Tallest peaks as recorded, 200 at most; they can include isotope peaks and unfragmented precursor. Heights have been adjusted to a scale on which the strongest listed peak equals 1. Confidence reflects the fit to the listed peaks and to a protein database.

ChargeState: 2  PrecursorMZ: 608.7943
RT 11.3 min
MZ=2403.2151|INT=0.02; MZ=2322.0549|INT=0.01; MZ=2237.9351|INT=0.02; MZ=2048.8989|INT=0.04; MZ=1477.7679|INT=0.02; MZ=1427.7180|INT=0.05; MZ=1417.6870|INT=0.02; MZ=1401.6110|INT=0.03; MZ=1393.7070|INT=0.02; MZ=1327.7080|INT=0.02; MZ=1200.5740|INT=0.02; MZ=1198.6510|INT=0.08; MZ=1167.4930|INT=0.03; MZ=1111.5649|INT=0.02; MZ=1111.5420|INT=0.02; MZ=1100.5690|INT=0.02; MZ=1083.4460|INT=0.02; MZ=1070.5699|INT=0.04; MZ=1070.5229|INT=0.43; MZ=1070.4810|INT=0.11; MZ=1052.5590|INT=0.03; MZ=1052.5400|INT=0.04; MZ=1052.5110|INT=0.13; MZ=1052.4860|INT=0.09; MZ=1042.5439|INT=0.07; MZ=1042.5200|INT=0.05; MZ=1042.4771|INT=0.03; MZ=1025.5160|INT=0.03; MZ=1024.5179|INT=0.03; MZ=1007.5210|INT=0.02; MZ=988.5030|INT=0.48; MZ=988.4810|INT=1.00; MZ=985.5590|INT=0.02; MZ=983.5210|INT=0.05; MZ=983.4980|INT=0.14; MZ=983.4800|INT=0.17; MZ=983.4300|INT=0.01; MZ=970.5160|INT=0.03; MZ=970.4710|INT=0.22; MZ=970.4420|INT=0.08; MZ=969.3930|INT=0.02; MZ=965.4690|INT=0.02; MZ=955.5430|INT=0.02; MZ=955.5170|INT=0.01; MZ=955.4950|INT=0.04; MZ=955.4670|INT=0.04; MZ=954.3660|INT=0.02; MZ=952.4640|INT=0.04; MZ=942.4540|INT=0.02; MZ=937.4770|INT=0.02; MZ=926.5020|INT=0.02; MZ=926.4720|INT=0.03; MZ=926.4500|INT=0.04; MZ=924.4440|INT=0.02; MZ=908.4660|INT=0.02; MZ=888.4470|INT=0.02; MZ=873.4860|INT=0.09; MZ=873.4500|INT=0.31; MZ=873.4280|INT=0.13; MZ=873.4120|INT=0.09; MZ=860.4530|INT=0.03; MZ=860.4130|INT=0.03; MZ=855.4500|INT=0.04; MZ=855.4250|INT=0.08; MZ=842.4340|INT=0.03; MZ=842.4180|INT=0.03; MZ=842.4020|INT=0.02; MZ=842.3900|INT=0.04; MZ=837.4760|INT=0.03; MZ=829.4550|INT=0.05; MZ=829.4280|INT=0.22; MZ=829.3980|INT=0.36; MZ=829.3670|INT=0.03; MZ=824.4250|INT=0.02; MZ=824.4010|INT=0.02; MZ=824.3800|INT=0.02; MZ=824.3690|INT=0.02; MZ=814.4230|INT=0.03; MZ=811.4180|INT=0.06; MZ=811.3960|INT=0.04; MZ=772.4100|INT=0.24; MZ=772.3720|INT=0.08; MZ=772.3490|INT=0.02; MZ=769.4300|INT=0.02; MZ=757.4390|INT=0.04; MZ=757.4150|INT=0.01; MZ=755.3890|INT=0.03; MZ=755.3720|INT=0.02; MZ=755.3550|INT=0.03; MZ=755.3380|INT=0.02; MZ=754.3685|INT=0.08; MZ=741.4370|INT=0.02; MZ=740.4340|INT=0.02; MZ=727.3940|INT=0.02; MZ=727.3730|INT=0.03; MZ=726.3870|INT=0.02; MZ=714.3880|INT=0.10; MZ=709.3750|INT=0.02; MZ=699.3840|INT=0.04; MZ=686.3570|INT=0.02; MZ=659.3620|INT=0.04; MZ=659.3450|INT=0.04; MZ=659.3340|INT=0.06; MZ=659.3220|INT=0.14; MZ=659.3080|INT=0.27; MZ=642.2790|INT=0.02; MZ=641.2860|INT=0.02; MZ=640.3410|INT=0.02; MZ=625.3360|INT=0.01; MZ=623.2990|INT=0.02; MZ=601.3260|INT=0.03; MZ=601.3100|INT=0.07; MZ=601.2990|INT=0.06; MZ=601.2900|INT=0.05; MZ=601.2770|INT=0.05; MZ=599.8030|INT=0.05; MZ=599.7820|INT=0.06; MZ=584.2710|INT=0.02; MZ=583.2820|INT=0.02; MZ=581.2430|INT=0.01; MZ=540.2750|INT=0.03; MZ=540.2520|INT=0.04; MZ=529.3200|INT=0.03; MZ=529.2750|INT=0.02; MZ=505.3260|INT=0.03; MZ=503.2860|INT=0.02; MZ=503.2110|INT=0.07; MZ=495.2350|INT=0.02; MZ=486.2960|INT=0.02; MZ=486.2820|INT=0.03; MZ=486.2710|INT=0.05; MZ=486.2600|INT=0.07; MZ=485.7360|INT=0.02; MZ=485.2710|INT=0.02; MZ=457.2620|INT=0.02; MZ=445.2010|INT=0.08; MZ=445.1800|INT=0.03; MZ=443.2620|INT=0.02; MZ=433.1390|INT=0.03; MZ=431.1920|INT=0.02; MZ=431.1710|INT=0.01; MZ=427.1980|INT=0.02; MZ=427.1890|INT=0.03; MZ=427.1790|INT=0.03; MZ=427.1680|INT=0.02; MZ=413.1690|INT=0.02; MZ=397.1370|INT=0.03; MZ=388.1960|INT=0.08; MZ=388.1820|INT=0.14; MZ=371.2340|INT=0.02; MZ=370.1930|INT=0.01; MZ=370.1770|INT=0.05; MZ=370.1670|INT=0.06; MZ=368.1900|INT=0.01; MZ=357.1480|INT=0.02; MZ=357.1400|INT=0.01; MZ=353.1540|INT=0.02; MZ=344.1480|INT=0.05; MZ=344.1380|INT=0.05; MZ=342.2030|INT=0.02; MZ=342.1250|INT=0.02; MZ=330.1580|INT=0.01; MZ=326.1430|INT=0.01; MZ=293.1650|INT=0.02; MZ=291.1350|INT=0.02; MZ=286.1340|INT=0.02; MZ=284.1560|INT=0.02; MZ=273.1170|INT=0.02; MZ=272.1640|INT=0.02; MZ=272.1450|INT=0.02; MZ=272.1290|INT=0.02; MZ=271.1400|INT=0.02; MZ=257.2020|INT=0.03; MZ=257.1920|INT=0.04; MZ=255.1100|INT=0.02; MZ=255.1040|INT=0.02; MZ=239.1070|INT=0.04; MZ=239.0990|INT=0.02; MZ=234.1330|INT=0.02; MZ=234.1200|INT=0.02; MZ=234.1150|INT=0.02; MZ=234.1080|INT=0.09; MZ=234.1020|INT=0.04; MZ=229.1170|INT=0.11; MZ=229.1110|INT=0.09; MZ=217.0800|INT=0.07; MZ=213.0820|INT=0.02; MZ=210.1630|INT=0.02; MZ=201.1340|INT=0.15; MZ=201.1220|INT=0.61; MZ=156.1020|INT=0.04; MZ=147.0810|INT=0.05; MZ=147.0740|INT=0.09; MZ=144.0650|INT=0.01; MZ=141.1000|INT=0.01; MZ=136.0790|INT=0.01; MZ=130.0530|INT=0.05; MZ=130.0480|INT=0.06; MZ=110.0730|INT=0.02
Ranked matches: {"DIDTLRDPGSQ": "near certain"}
Formula: C49H81N15O21
Share of listed intensity explained: 48%
Species: Homo sapiens
Measured neutral mass: 1215.574 Da
Stretches of unproven order: D1-I2
Assignments:
* 147.0740 = y1
* 234.1080 = y2
* 291.1350 = y3
* 388.1820 = y4
* 503.2110 = y5
* 659.3080 = y6
* 330.1580 = y6++
* 772.4100 = y7
* 873.4500 = y8
* 988.4810 = y9
* 229.1170 = b2
* 344.1480 = b3
* 445.2010 = b4
* 714.3880 = b6
* 829.3980 = b7
* 926.4500 = b8
* 983.4800 = b9
* 1070.5229 = b10
* 130.0480 = y1-NH3
* 217.0800 = y2-NH3
* 273.1170 = y3-H2O
* 370.1770 = y4-H2O
* 641.2860 = y6-H2O
* 642.2790 = y6-NH3
* 754.3685 = y7-H2O
* 755.3550 = y7-NH3
* 855.4250 = y8-H2O
* 970.4710 = y9-H2O
* 485.7360 = y9-H2O++
* 326.1430 = b3-H2O
* 427.1790 = b4-H2O
* 540.2750 = b5-H2O
* 811.3960 = b7-H2O
* 908.4660 = b8-H2O
* 965.4690 = b9-H2O
* 1052.5110 = b10-H2O
* 201.1220 = a2
* 955.4950 = a9
* 1042.5200 = a10
* 599.7820 = precursor-H2O++
* 357.1400 = int(DPGS)
* 486.2710 = int(DTLR)
* 755.3720 = y7-H2O 13C

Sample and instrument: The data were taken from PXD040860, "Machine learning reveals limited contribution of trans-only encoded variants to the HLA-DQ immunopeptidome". The specimen is from Homo sapiens. Sample details: run type: fraction series; strain: IHW09060; material: HLA-homozygous B lymphoblastoid cells; medium: RPMI with 15% fetal bovine serum and sodium pyruvate; extract: HLA-DQ-bound peptides (SPVL3 antibody affinity eluate); fraction: RP-HPLC fraction 18. Data were acquired on peptides that had not been treated with a protease. Spectra were acquired on TripleTOF 5600.